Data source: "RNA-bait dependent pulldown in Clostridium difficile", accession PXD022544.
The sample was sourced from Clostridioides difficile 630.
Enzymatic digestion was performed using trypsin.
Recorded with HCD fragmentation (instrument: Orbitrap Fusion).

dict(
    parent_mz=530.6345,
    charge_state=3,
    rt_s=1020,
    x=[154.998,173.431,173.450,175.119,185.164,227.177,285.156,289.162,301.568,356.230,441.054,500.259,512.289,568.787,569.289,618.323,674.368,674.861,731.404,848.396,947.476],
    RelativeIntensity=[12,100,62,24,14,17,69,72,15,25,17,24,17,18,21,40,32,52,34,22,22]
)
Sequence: KLIVHENVRPDNR
Match confidence: 0.99
Other contenders: n/a
Chemical formula: C68H116N24O20
Precursor mass error: +1.2 ppm
Intensity explained: 40%
Bonds covered: 7 of 12
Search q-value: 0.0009
Protein match: Polyribonucleotide nucleotidyltransferase (pnp, Q18BI4)
Protein positions: 309-321
Stretches of unproven order: E6-D11
Labelled peaks: 175.12 y1, 289.16 y2, 500.26 y8^2+, 568.79 y9^2+, 569.29 y9^2+ M+1, 618.32 y10^2+, 674.86 y11^2+, 731.40 y12^2+